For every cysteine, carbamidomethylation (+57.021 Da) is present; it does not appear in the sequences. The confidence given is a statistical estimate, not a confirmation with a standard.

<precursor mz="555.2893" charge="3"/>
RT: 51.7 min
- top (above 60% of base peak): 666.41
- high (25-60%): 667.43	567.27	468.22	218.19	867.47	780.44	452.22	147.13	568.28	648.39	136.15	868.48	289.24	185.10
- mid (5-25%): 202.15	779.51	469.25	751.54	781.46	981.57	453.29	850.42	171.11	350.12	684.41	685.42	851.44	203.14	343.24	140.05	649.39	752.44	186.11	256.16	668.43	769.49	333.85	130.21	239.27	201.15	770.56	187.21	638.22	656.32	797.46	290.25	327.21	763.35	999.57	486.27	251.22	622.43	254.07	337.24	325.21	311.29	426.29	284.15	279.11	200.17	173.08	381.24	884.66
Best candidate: ETVRPTISNVDYAAK [0.99]
Formula: C72H118N20O25
Monoisotopic mass: 1662.8577 Da
Intensity explained: 58%
Bond coverage: 10 of 14
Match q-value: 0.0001
From protein: Uncharacterized protein (AB1Y20_009548, A0AB34K6T9)
Residues: 169-183
Marked peaks: Imm-Y 136.15 | y1 147.13 | y2-H2O 200.17 | y2-NH3 201.15 | y2 218.19 | y5++ 284.15 | y3 289.24 | y6++ or b6-H2O++ 333.85 | y4 452.22 | b4-H2O 468.22 | b4 486.27 | y5 567.27 | y6-H2O 648.39 | y6 666.41 | y6 13C 667.43 | b6 684.41 | y7-NH3 763.35 | b7-H2O 779.51 | y7 780.44 | y7 13C 781.46 | b7 797.46 | y8-NH3 850.42 | y8 867.47 | y8 13C 868.48 | b8 884.66

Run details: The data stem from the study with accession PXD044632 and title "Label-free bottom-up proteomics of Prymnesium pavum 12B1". Sample: Prymnesium parvum. Sample details: strain: 12B1; material: lyophilized cell pellet; extract: tryptic peptides (urea/SDS lysate). Digestion enzyme: trypsin. MS instrument: Orbitrap Fusion | fragmentation: HCD. Fragment masses are of low resolution, good to about 0.5 m/z.